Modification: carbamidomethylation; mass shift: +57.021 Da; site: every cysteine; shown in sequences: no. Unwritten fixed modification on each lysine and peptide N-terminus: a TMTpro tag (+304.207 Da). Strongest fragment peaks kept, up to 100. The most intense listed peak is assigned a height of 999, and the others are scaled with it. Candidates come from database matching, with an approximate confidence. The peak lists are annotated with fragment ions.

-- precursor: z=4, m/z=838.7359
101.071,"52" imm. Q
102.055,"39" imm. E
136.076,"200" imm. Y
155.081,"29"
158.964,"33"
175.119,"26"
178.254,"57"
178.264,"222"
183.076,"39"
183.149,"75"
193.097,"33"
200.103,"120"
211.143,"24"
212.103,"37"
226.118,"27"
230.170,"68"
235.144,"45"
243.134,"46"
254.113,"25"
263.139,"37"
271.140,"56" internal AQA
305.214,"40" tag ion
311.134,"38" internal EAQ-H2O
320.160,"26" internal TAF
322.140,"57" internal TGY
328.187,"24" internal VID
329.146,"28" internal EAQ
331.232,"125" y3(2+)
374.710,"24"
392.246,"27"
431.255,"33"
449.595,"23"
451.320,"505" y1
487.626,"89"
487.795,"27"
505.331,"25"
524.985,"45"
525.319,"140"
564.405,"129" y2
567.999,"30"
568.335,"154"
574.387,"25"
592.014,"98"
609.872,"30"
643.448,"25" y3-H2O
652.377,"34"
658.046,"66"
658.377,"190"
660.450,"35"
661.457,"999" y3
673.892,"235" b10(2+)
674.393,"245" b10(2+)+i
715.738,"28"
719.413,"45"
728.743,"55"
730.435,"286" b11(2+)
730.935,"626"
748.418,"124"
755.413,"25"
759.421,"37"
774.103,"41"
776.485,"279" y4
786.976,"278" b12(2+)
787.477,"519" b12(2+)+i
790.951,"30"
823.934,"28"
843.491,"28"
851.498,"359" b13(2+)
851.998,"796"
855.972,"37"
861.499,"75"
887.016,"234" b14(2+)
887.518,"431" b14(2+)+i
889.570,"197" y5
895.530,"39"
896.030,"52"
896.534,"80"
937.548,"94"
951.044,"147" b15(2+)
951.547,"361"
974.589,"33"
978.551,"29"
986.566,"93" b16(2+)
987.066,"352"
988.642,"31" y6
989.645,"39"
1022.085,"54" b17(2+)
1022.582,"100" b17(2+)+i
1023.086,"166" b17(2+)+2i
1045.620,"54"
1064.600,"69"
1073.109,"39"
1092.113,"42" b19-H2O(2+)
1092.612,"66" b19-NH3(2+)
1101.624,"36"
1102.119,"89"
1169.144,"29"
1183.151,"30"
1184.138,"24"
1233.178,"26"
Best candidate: GIIRPGTAFELLEAQAATGYVIDPIK
Confidence: near certain, 99%
PTMs: only the fixed ones
Calculated monoisotopic mass: 3350.9099 Da
Precursor error: +1.4 ppm
Share of listed intensity explained: 53%
Cleavages seen: 14 of 25
From protein: Plectin (Plec, Q9QXS1)
Protein's organism: Mus musculus
Order taken from the database: G1-E10, T18-Y20

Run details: Species: Mus musculus. The sample: material: heart. Protease: trypsin. The fragmentation method was HCD, and the measurements were made on Orbitrap Fusion Lumos.